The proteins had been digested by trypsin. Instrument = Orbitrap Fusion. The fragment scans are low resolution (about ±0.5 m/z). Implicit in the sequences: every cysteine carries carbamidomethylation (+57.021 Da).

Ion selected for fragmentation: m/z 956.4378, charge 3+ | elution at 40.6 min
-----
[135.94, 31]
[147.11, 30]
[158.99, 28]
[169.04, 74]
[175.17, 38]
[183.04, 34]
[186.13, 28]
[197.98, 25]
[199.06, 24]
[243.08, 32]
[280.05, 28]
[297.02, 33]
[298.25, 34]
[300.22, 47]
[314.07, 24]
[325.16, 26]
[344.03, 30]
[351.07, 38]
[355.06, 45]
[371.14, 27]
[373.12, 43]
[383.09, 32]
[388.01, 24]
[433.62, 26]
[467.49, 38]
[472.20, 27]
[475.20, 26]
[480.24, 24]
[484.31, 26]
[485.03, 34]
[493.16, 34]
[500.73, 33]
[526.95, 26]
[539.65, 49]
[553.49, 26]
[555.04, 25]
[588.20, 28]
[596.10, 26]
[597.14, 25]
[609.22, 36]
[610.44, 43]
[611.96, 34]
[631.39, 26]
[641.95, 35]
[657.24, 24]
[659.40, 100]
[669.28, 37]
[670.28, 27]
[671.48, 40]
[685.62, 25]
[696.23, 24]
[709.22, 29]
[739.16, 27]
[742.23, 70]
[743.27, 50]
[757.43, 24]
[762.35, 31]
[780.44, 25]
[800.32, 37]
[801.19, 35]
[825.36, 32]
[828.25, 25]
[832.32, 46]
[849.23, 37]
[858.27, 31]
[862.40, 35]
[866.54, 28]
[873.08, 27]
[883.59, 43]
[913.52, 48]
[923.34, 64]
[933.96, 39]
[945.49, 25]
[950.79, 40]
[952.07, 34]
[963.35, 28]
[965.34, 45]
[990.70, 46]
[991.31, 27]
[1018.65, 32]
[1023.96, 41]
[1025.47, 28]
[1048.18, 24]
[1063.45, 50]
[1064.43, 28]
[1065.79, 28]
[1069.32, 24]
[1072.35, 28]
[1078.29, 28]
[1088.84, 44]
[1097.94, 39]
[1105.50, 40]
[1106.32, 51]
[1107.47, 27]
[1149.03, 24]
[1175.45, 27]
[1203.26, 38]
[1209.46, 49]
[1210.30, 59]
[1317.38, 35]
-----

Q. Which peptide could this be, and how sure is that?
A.
- FGPAQIWYDMLEVPDSGEGFNYGFK: very strong

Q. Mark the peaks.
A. {"135.94": "imm(Y)", "147.11": "y1", "158.99": "imm(W)", "351.07": "y3", "373.12": "b4", "553.49": "y10^2", "659.40": "y12^2", "709.22": "y13^2", "800.32": "b7", "832.32": "y7", "873.08": "b15-18^2", "963.35": "b8", "1018.65": "b18^2 or y9", "1078.29": "b9", "1105.50": "y10", "1209.46": "b10", "1317.38": "y12"}

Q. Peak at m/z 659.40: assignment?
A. Assignment for m/z 659.40: y12^2, i.e. the last 12 residues (PDSGEGFNYGFK), charge 2+.